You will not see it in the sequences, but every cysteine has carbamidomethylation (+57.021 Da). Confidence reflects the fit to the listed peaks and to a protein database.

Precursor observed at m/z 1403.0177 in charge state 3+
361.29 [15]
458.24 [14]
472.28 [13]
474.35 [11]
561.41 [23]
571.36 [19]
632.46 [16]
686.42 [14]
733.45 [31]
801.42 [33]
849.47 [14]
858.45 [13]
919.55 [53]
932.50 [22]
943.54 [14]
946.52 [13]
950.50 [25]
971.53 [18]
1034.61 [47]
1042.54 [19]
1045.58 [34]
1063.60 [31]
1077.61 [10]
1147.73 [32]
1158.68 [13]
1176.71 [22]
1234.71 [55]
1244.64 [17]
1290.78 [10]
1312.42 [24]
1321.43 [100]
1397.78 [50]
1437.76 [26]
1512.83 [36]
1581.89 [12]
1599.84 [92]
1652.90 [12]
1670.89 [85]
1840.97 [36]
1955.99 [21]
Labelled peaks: 361.29 -> y_3, 474.35 -> y_4, 561.41 -> y_5, 632.46 -> y_6, 733.45 -> y_7, 919.55 -> y_9, 1034.61 -> y_10, 1147.73 -> y_11, 1234.71 -> y_12, 1397.78 -> y_13, 1512.83 -> y_14, 1599.84 -> y_15, 1670.89 -> y_16, 1840.97 -> y_18, 1955.99 -> y_19, 1321.43 -> y_26^2+, 458.24 -> b_4, 571.36 -> b_5, 849.47 -> b_7, 950.50 -> b_8, 1063.60 -> b_9, 1176.71 -> b_10, 1290.78 -> b_11, 1437.76 -> b_12, 1581.89 -> y_15-H2O, 1652.90 -> y_16-H2O, 1312.42 -> y_26-H2O^2+, 932.50 -> b_8-H2O, 1045.58 -> b_9-H2O, 1158.68 -> b_10-H2O
Candidates, best first:
1. VTEQIYDTLINFEPGESTLTDGLASDYSLDGETASLTLK, high, 99%
PTMs: none; Elemental formula: C184H288N42O70; Monoisotopic mass: 4206.0267 Da; Measured neutral mass: 4206.031 Da; Order not fixed by the main ion series: V1-Q4, Y6-D7, P14-T20, G22-L23, G31-E32, T37-K39

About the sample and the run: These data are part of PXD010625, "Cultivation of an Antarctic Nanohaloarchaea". The proteins underwent trypsin digestion. The peptides were measured on Orbitrap Fusion Lumos. Fragment masses are of low resolution, good to about 0.5 m/z.